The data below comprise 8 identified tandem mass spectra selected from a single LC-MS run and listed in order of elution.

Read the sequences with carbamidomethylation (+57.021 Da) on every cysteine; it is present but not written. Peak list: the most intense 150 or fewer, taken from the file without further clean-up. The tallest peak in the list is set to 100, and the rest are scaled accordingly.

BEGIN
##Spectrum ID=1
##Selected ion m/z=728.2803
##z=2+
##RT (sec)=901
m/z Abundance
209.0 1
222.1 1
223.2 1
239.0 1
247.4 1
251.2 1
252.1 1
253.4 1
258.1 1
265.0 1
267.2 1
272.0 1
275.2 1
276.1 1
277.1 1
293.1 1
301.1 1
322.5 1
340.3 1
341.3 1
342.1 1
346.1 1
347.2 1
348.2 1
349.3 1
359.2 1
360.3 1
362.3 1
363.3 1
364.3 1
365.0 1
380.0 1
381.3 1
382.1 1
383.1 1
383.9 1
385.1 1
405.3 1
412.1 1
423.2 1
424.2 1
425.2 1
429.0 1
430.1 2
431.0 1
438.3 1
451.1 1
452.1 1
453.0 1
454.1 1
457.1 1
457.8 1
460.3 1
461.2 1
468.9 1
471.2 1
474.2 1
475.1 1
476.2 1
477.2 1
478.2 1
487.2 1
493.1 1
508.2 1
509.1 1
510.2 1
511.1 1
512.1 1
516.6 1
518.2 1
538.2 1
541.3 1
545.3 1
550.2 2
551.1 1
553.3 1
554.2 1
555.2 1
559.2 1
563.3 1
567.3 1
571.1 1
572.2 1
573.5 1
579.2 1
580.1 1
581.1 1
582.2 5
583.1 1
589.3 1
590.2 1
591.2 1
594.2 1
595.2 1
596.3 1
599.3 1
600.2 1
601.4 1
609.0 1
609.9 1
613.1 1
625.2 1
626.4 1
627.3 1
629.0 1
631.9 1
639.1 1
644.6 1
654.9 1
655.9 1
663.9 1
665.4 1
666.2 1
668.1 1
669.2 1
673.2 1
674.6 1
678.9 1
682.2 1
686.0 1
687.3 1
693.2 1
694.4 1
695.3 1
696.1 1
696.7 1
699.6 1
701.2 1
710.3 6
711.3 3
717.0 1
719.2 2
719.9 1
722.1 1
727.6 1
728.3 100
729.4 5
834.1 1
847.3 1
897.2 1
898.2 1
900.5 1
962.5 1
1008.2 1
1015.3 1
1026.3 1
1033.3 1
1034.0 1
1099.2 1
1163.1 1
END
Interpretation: EYHECQADM(+15.99)EK
Chance of being right: 99%
Explained intensity: 9% | Bonds covered: 7 of 10 | Protein: Phage shock protein A homolog (ydjF, P54617) | Observed mass: 1454.546 Da | Order not fixed by the main ion series: C5-Q6, M9-K11
Peak labels: y3 at 423.2, y4 at 538.2, y5 at 609.0, y7 at 897.2, y8 at 1026.3, y9²⁺ at 582.2, y10²⁺ at 663.9, b2 at 293.1, b3 at 430.1, b4 at 559.2, b6 at 847.3, b8 at 1033.3, y2-H2O at 258.1, b2-H2O at 275.2, b3-H2O at 412.1, b5-H2O at 701.2, b8-H2O at 1015.3, a2 at 265.0, y3+i at 424.2, b3+i at 431.0, y5+i at 609.9, y7+i at 898.2

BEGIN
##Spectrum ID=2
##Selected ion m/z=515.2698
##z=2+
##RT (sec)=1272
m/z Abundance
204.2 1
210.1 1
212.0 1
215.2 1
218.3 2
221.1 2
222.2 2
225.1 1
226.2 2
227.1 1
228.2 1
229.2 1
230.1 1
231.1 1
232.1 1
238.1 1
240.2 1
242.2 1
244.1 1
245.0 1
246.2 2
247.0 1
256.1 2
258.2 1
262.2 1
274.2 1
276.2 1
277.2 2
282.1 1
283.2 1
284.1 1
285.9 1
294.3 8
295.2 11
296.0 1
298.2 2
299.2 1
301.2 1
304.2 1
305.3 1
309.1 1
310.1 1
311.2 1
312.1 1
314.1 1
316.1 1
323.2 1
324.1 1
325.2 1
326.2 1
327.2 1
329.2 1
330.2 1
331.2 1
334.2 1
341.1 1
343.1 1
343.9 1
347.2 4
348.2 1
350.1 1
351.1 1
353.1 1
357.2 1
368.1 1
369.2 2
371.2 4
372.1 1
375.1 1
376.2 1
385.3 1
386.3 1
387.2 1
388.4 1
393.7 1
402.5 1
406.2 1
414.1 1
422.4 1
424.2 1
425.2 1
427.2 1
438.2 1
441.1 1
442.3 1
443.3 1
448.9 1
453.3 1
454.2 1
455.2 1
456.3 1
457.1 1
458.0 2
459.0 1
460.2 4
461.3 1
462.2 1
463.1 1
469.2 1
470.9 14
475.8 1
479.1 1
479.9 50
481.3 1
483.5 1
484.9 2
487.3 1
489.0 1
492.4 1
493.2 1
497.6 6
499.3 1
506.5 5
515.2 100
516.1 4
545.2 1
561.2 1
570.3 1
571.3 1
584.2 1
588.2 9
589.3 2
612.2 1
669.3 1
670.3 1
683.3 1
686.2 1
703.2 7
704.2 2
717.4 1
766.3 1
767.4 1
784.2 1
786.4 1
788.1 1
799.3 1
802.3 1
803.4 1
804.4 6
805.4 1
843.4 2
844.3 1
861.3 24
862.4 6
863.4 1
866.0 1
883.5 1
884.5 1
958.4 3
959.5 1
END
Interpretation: APGTDQLTAR
Chance of being right: 99%
Explained intensity: 41% | Bonds covered: 8 of 9 | Protein: Uncharacterized protein YvbT (yvbT, O32254) | Observed mass: 1028.525 Da | Order not fixed by the main ion series: A9-R10
Peak labels: y2 at 246.2, y3 at 347.2, y4 at 460.2, y5 at 588.2, y6 at 703.2, y7 at 804.4, y8 at 861.3, y9 at 958.4, y9²⁺ at 479.9, b3 at 226.2, b4 at 327.2, y3-H2O at 329.2, y5-NH3 at 571.3, y8-H2O at 843.4, y9-H2O²⁺ at 470.9, precursor-H2O²⁺ at 506.5, y4+i at 461.3, y5+i at 589.3, y6+i at 704.2, y7+i at 805.4, y8-H2O+i at 844.3, y8+i at 862.4, y9+i at 959.5

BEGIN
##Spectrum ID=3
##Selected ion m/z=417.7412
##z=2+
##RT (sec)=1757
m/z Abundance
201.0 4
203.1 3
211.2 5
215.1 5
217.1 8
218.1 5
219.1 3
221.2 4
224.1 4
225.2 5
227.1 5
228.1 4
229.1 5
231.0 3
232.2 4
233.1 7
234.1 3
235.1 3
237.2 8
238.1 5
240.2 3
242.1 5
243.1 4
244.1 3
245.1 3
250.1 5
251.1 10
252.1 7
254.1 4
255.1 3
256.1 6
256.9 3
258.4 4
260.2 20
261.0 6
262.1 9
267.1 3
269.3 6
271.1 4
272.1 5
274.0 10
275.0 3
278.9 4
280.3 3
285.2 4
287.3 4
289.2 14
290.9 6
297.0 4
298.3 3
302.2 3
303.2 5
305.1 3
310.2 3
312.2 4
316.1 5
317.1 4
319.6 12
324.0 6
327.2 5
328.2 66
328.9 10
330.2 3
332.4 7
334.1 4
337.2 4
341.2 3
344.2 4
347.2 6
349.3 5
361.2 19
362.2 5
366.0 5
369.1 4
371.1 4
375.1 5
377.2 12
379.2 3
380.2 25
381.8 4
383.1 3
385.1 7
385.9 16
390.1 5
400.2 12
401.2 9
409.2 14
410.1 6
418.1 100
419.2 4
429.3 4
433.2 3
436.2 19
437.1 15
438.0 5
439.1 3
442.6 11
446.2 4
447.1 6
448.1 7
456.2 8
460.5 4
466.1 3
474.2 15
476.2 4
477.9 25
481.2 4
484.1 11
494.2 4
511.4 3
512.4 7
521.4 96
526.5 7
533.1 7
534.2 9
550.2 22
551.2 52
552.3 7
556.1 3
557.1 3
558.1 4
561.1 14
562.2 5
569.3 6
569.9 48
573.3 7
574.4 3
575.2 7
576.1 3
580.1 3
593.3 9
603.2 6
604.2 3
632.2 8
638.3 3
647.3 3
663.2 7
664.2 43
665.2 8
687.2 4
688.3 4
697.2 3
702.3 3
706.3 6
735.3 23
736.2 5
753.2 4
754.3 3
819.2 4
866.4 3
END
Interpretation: M(+15.99)NVLTIK
Chance of being right: 90%
Explained intensity: 7% | Bonds covered: 3 of 6 | Protein: 3-dehydroquinate dehydratase (aroD, P35146) | Observed mass: 833.468 Da | Order not fixed by the main ion series: M1-N2, V3-T5
Peak labels: y2 at 260.2, y5 at 573.3, b2 at 262.1, b5 at 575.2, b6 at 688.3, b4-H2O at 456.2, b3 or y3 at 361.2, b4 or y4 at 474.2, y5+i at 574.4, b5+i at 576.1

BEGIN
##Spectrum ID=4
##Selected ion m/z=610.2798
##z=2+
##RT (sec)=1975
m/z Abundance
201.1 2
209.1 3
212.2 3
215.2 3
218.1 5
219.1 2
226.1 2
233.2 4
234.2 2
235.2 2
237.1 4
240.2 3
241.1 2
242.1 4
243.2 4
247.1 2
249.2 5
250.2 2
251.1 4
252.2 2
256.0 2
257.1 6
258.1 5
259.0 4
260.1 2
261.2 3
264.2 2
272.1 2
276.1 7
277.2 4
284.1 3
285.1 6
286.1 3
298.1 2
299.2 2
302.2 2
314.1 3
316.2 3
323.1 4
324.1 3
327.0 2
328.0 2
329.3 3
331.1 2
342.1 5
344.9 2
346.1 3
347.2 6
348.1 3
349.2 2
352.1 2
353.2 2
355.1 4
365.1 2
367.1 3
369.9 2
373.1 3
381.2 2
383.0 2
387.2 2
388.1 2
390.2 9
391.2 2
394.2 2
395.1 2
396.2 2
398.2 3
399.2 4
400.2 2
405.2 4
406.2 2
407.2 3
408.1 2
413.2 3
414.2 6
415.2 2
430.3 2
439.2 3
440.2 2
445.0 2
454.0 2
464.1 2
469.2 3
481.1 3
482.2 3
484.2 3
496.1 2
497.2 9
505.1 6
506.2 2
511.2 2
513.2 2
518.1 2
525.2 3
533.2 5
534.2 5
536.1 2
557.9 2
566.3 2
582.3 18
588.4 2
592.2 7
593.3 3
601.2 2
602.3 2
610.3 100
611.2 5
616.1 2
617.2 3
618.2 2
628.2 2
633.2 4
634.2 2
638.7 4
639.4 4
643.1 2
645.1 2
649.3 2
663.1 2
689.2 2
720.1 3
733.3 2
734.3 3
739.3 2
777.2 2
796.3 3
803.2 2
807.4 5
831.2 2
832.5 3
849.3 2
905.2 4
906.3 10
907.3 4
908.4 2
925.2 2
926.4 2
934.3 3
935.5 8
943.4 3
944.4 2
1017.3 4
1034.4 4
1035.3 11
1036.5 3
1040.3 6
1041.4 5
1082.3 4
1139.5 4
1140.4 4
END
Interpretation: (-17.03)-QETASALEMEK
Chance of being right: 90%
Explained intensity: 6% | Bonds covered: 6 of 10 | Protein: Serine protease Do-like HtrB (htrB, Q9R9I1) | Observed mass: 1218.545 Da | Order not fixed by the main ion series: Q1-T3, S5-A6, E10-K11
Peak labels: y2 at 276.1, y3 at 407.2, y4 at 536.1, y5 at 649.3, y7 at 807.4, b3 at 342.1, b4 at 413.2, b4-NH3 at 396.2, a3 at 314.1, precursor-H2O²⁺ at 601.2

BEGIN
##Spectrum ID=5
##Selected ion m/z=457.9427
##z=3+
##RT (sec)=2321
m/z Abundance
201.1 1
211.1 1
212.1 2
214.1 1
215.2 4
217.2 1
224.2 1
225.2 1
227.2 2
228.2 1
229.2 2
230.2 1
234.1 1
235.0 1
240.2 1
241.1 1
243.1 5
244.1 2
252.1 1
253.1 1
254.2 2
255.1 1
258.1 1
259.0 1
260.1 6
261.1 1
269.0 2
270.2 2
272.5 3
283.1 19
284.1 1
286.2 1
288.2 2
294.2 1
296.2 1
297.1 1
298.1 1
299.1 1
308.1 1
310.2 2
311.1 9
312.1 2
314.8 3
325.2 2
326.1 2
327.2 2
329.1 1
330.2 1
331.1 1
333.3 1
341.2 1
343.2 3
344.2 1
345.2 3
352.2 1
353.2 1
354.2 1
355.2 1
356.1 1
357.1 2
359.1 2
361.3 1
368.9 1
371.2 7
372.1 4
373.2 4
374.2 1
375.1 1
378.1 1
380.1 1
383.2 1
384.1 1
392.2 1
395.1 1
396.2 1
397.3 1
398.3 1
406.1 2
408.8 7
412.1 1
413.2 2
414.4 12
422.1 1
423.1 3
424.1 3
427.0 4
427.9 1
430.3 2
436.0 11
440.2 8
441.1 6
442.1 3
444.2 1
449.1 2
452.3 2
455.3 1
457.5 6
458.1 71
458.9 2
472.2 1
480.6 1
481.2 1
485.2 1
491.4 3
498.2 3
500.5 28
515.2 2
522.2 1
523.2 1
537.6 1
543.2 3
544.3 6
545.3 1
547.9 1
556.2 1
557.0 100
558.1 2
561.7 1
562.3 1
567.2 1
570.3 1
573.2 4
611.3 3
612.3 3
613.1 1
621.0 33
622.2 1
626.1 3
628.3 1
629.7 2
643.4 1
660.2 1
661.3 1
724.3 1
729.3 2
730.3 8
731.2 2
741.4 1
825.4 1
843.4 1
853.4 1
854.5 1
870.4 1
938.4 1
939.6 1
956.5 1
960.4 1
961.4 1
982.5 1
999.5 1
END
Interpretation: MKIEELIAIRR
Chance of being right: 99%
Explained intensity: 38% | Bonds covered: 7 of 10 | Protein: N-acetyldiaminopimelate deacetylase (ykuR, O34916) | Observed mass: 1370.806 Da | Order not fixed by the main ion series: A8-R11
Peak labels: y4 at 515.2, y5²⁺ at 314.8, y6²⁺ at 371.2, y7²⁺ at 436.0, y8²⁺ at 500.5, y9²⁺ at 557.0, y10²⁺ at 621.0, y10³⁺ at 414.4, b2 at 260.1, a3 at 345.2

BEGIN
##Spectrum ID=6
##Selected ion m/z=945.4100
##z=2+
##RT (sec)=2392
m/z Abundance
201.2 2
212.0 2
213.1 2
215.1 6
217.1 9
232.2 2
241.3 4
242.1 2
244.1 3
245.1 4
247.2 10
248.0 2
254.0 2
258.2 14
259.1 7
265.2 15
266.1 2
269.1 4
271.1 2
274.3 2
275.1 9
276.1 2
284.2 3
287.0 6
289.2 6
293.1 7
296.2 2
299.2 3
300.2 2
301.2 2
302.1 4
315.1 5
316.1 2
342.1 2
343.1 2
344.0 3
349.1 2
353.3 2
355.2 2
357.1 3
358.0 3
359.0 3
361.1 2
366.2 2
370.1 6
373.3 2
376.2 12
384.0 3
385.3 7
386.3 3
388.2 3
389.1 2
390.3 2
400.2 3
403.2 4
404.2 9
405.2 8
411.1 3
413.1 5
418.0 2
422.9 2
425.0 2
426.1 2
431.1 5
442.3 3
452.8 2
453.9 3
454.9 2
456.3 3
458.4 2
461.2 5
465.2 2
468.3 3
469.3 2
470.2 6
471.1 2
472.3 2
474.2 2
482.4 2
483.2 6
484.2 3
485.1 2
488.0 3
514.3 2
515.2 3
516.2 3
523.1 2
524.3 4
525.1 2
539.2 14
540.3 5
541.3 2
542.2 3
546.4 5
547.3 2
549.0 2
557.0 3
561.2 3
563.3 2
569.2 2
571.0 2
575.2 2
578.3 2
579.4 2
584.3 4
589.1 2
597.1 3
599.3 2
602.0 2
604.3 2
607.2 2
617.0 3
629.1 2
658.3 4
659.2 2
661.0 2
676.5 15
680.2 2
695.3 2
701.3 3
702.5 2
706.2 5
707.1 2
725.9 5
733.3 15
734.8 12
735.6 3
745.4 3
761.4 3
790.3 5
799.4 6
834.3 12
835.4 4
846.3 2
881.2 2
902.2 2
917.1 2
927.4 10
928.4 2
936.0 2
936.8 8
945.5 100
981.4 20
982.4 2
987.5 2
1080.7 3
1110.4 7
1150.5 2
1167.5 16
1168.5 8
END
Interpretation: EYEGPFGEFTGHYSGGR
Chance of being right: 99%
Explained intensity: 30% | Bonds covered: 11 of 16 | Protein: Phenolic acid decarboxylase (bsdC, P94405) | Observed mass: 1888.805 Da | Order not fixed by the main ion series: E1-Y2, G4-F6, G11-H12, G16-R17
Peak labels: y2 at 232.2, y3 at 289.2, y4 at 376.2, y5 at 539.2, y7 at 733.3, y8 at 834.3, y9 at 981.4, y10 at 1110.4, y11 at 1167.5, y14²⁺ at 734.8, b2 at 293.1, y2-NH3 at 215.1, y3-H2O at 271.1, b2-H2O at 275.1, b3-H2O at 404.2, b4-H2O at 461.2, a2 at 265.2, a6 at 695.3, b12²⁺ or y6 at 676.5, y5+i at 540.3, y8+i at 835.4, y9+i at 982.4, y11+i at 1168.5

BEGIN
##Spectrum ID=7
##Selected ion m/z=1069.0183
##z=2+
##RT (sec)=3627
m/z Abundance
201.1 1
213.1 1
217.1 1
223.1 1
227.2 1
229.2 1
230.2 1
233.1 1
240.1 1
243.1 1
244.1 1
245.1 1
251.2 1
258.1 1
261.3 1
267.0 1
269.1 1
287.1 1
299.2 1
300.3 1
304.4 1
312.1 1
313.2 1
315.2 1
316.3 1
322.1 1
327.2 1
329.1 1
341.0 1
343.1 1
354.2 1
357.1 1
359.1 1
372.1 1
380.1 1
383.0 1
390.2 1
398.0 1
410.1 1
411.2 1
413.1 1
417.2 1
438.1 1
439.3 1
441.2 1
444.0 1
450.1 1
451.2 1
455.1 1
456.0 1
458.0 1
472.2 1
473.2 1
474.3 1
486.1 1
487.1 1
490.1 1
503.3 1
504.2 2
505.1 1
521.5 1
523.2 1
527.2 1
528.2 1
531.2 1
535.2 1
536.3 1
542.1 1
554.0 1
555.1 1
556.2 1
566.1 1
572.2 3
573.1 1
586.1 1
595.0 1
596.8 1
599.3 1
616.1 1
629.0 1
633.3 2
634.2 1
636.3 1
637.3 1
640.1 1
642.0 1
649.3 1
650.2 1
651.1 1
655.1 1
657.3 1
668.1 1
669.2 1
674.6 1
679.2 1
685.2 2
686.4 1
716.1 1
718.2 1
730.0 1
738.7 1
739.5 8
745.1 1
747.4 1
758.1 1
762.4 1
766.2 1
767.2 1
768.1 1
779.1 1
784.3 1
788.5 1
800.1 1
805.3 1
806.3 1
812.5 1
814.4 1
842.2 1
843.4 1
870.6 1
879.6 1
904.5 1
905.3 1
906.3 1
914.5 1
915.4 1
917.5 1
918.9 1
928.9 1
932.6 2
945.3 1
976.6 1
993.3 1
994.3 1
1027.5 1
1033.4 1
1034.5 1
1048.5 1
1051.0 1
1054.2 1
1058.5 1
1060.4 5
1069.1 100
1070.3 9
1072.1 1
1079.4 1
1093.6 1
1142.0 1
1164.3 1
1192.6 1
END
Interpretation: YSFFDRELFGLEESLER
Chance of being right: 99%
Explained intensity: 13% | Bonds covered: 8 of 16 | Protein: ATP-dependent protease PrkA (prkA, P39134) | Observed mass: 2136.022 Da | Order not fixed by the main ion series: Y1-D5, R6-E7, G10-L11, L15-R17
Peak labels: y3 at 417.2, y4 at 504.2, y5 at 633.3, y6 at 762.4, y8 at 932.6, y9 at 1079.4, y10 at 1192.6, y12²⁺ at 739.5, b7 at 945.3, b8 at 1058.5, y2-NH3 at 287.1, b2-H2O at 233.1, b3-H2O at 380.1, b4-H2O at 527.2, a2 at 223.1, precursor-H2O²⁺ at 1060.4, y4+i at 505.1, y5+i at 634.2

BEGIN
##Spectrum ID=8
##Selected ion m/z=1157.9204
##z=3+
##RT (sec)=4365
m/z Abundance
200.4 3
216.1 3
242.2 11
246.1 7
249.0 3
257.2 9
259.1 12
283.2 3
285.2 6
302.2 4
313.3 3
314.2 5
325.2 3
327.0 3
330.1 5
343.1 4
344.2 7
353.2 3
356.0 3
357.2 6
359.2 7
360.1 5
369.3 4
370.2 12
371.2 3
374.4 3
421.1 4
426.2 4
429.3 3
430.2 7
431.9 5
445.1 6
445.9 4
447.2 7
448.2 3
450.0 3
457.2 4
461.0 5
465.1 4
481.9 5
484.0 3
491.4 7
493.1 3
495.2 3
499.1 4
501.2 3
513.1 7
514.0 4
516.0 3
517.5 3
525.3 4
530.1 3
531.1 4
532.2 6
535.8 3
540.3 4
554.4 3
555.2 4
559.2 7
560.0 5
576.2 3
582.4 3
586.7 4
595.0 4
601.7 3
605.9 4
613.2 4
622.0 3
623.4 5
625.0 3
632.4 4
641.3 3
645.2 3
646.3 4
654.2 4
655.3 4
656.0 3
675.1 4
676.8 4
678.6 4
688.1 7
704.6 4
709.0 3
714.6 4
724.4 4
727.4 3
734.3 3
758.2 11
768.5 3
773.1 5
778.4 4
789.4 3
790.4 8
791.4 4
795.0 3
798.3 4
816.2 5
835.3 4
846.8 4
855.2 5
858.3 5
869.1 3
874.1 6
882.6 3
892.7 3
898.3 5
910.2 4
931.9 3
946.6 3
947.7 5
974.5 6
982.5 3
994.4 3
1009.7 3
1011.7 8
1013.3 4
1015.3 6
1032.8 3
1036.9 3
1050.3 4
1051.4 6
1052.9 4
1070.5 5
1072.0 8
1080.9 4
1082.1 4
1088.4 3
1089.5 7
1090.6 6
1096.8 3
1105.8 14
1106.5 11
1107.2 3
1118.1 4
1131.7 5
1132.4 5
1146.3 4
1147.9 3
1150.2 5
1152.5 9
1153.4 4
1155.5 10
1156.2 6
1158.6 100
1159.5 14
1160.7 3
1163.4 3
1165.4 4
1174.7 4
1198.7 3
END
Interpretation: IGAQSM(+15.99)TESEIVANMIAQLIEHDTDLNTALVK
Chance of being right: 98%
Explained intensity: 12% | Bonds covered: 12 of 31 | Protein: Glycine betaine/carnitine/choline-binding protein OpuCC (opuCC, O32243) | Observed mass: 3470.739 Da | Order not fixed by the main ion series: I1-Q4, M6-E10, N14-M15, I16-H22, T24-T28, V31-K32
Peak labels: y2 at 246.1, y3 at 359.2, y4 at 430.2, y9 at 974.5, y10 at 1089.5, y17²⁺ at 947.7, y19²⁺ at 1070.5, y20²⁺ at 1105.8, b4 at 370.2, b5 at 457.2, b10 at 1050.3, b11 at 1163.4, a6 at 576.2, b4+i at 371.2, y10+i at 1090.6

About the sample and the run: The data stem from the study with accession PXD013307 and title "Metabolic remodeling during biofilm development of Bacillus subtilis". The sample was obtained from Bacillus subtilis subsp. subtilis NCIB 3610 = ATCC 6051 = DSM 10. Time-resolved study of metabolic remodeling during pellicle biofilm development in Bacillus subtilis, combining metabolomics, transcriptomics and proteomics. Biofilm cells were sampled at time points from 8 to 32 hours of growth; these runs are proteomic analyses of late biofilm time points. The peptides result from digestion with trypsin. Acquired with HCD fragmentation. Fragment tolerance: 0.5 m/z.